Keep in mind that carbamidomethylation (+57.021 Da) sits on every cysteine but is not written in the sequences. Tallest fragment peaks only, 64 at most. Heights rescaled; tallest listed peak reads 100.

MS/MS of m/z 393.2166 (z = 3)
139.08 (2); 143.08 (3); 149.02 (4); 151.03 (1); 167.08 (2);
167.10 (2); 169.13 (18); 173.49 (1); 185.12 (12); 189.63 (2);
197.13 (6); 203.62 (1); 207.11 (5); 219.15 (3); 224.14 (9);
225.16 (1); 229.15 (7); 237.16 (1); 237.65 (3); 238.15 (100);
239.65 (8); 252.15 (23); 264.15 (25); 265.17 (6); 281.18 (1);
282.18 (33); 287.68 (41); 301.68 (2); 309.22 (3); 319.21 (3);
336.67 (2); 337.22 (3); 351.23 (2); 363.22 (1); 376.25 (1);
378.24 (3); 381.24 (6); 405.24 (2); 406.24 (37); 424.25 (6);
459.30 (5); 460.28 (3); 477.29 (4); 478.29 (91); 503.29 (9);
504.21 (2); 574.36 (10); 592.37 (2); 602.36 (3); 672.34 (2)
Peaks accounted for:
y1 +R[Label:13C(6)15N(4)]: 185.12
y2 +P: 282.18
y3 +V: 381.24
y4 +P: 478.29
y4++: 239.65
b2 +GR[Label:13C(6)15N(4)]: 224.14
b3 +L: 337.22
b4 +S[Phospho]: 504.21
y4-H2O: 460.28
b2-NH3: 207.11
b3-H2O: 319.21
b4-H3PO4: 406.24
b4-H3PO4++: 203.62
b5-H3PO4: 503.29
b5-H3PO4++: 252.15
b6-H3PO4: 602.36
b6-H3PO4++: 301.68
a3: 309.22
PV-CO internal: 169.13
PV internal: 197.13
Rank 1: GR[Label:13C(6)15N(4)]LS[Phospho]PVPVPR[Label:13C(6)15N(4)], very high, 99%
PTMs: a heavy SILAC label on R2, phosphorylation on S4 and a heavy SILAC label on R10
Elemental formula: C36[13C]12H85N8[15N]8O15P
Error: -0.3 ppm
Bonds covered: 7 of 9
Protein's organism: Homo sapiens
Observed mass: 1176.628 Da

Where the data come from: The biological source of the sample is Homo sapiens. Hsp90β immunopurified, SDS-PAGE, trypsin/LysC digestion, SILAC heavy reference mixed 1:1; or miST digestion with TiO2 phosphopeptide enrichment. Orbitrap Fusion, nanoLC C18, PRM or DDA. Data were collected on Orbitrap Fusion.